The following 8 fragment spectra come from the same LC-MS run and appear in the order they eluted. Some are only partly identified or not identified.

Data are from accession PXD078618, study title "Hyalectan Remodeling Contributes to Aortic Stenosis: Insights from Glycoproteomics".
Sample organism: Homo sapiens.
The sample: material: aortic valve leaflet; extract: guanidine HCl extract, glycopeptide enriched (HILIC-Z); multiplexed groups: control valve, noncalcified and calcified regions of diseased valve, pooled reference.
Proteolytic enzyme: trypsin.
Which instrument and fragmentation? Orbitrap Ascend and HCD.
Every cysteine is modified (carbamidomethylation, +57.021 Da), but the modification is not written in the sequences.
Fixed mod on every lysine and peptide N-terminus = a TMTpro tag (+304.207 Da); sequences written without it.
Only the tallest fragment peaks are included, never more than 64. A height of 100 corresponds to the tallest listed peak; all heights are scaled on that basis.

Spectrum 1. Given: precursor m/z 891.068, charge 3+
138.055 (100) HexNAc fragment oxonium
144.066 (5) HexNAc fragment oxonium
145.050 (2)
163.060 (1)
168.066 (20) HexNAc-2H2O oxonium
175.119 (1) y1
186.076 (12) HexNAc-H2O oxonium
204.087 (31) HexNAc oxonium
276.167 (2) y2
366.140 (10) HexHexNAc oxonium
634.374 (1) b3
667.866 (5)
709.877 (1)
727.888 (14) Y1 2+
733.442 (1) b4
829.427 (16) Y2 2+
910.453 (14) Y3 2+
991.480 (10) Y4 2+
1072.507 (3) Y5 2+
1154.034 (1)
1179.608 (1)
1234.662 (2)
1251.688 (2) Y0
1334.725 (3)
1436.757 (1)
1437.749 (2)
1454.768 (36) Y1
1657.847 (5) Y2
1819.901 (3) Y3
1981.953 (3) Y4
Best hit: SELVN(+1419.50)ETR
ID confidence: fairly high
PTMs: an N-glycan of composition HexNAc3Hex5 on N5 | Elemental formula: C100[13C]7H180N16[15N]2O59 | Theoretical neutral mass: 2670.1814 Da | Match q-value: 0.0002 | Species: Homo sapiens | Observed mass: 2670.182 Da

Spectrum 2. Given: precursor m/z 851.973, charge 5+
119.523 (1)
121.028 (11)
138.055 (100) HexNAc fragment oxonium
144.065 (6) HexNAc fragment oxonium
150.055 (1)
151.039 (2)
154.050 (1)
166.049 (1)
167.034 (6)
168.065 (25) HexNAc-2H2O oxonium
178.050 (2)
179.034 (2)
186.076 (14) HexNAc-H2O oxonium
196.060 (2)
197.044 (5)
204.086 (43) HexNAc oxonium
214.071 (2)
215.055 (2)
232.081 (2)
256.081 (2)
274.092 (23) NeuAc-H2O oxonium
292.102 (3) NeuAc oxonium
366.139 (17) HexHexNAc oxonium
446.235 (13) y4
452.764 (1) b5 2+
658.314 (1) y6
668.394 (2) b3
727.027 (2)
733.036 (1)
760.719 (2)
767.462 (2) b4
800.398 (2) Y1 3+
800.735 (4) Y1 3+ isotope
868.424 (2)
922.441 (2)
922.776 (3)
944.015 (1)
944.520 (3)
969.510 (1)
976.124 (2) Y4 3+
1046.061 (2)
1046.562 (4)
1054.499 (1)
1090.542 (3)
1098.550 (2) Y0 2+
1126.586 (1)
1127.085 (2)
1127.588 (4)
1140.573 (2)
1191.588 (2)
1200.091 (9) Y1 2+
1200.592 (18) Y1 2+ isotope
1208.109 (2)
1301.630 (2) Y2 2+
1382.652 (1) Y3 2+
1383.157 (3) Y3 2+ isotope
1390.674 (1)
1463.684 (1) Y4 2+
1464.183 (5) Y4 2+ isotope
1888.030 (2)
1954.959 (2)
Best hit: TVYVHANQTGYPDPSSR plus an N-glycan near 2060 Da; its composition is open
ID confidence: fairly high
Observed mass: 4254.829 Da

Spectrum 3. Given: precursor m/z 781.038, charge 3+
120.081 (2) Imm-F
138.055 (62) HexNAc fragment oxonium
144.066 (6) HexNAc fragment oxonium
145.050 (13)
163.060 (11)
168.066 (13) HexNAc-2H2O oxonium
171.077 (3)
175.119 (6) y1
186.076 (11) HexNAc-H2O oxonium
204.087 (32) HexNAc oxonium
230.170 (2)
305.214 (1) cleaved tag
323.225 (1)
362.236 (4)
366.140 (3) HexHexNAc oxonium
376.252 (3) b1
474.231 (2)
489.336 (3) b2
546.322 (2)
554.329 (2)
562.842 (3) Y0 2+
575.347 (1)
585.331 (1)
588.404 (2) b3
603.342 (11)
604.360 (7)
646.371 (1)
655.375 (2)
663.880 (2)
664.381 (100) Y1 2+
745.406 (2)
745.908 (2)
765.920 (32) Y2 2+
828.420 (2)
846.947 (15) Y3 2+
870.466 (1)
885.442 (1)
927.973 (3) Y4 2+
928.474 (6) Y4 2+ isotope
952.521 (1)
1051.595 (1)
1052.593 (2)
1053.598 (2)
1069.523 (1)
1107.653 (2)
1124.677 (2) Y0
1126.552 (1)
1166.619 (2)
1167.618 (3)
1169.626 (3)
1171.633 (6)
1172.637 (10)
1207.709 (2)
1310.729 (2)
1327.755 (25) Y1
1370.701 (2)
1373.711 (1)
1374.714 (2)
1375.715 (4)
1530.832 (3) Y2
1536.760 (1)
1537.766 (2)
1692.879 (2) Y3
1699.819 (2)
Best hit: ALVN(+1216.42)FTR
ID confidence: fairly high
PTMs: an N-glycan of composition HexNAc2Hex5 on N4 | Elemental formula: C91[13C]7H162N14[15N]2O48 | Theoretical neutral mass: 2340.0903 Da | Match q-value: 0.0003 | Species: Homo sapiens | Observed mass: 2340.092 Da

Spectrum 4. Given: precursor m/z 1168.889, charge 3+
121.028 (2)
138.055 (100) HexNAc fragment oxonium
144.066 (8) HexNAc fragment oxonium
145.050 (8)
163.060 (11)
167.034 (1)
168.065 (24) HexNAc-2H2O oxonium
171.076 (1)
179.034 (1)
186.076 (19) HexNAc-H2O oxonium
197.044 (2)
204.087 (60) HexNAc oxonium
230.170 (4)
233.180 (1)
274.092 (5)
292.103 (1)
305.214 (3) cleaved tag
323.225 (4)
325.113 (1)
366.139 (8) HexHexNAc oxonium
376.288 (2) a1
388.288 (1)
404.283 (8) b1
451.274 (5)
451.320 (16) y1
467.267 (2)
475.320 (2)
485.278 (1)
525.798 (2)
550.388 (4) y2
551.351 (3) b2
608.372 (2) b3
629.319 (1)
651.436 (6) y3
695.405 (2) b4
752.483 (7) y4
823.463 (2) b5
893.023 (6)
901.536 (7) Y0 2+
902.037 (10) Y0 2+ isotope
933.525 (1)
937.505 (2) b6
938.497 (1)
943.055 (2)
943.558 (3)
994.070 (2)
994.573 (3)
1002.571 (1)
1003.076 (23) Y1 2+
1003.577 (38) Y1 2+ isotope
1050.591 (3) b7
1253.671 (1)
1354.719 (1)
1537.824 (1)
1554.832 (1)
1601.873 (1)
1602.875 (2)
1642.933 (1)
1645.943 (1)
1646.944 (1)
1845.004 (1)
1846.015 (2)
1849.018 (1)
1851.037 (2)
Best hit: VFGSQNLTTVK, glycosylated (about 1703 Da of glycan, composition uncertain)
ID confidence: fairly high
Observed mass: 3503.645 Da

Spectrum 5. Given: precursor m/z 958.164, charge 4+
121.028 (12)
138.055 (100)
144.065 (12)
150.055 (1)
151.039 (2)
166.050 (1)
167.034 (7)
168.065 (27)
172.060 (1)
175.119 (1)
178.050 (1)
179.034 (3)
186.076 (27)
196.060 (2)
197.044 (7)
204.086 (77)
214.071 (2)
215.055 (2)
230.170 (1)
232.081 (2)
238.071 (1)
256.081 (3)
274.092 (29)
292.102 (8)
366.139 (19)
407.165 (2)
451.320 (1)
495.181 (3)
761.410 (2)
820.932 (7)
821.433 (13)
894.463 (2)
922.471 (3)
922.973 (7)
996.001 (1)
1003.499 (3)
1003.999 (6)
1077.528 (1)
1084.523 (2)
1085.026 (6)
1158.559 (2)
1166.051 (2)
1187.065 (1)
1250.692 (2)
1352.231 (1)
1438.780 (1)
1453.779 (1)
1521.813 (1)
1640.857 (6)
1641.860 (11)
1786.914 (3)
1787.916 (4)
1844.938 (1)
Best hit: no reliable match
Observed mass: 3828.627 Da

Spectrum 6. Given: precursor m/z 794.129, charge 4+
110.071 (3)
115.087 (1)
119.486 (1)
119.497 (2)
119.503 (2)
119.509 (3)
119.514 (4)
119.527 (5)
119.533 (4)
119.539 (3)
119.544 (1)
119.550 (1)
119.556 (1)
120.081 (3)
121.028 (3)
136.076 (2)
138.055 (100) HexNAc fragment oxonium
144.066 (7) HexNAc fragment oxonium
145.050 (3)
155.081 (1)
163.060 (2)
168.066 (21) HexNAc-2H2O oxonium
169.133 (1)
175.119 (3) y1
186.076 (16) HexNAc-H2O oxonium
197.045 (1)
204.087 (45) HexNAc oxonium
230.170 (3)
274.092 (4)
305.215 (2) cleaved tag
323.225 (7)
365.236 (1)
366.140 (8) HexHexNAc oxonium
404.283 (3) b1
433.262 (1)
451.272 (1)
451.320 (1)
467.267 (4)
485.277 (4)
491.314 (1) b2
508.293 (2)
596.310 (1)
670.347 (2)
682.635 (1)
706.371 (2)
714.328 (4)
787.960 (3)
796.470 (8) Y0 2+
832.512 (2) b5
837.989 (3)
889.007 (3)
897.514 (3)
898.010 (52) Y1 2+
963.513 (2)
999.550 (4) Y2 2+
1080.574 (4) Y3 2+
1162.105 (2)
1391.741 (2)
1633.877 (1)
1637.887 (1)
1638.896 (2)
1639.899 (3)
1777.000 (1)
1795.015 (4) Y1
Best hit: VSLLDN(+1581.56)GTLTVR
ID confidence: fairly high
PTMs: an N-glycan of composition HexNAc3Hex6 on N6 | Elemental formula: C123[13C]7H222N20[15N]2O67 | Theoretical neutral mass: 3172.4816 Da | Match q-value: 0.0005 | Species: Homo sapiens | Observed mass: 3172.487 Da

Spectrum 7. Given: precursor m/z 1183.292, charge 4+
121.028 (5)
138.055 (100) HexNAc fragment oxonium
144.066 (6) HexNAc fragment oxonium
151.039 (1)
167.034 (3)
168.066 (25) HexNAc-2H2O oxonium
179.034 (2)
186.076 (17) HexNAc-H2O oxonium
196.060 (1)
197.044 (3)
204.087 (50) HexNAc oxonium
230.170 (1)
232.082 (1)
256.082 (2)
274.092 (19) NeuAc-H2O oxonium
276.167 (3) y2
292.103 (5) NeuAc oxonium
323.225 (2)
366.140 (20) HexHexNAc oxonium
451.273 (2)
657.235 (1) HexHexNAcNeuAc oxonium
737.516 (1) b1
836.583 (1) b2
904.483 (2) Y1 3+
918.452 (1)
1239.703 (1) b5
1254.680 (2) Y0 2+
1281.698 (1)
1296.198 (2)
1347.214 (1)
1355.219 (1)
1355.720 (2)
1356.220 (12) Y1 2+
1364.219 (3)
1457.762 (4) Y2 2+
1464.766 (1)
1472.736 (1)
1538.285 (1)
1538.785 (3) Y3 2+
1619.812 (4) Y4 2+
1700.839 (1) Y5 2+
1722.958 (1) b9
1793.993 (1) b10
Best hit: KVCQDCPLLAPLNDTR carrying about 2222 Da of N-glycan of unsettled composition
ID confidence: fairly high
Observed mass: 4729.139 Da

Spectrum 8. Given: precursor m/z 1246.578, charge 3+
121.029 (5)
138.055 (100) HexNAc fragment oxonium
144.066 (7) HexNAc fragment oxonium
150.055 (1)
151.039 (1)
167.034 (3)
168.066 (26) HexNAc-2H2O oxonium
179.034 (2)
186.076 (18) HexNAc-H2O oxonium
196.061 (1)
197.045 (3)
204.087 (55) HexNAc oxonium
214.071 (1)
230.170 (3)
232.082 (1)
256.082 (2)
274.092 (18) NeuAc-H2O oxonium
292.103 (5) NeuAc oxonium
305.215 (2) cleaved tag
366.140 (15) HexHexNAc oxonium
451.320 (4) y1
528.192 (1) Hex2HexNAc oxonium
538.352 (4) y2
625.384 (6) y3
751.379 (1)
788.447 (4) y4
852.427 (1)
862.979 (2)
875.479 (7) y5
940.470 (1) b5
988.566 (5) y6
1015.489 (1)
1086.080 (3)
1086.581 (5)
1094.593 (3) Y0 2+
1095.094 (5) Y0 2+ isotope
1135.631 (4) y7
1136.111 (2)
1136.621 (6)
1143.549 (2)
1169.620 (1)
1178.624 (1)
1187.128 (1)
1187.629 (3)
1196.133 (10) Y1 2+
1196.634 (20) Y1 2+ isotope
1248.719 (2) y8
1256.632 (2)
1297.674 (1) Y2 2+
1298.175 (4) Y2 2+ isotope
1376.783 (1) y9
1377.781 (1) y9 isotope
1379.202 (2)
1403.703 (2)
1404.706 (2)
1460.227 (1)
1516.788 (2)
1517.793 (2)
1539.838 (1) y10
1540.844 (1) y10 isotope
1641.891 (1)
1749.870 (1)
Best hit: N(+1548.54)ETYQLFLSYSSK selected as M+1
ID confidence: fairly high
PTMs: an N-glycan of composition HexNAc3Hex4NeuAc1 on N1 | Elemental formula: C147[13C]14H252N22[15N]4O73 | Theoretical neutral mass: 3735.7157 Da | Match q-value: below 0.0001 | Species: Homo sapiens | Observed mass: 3736.712 Da (M+1 peak)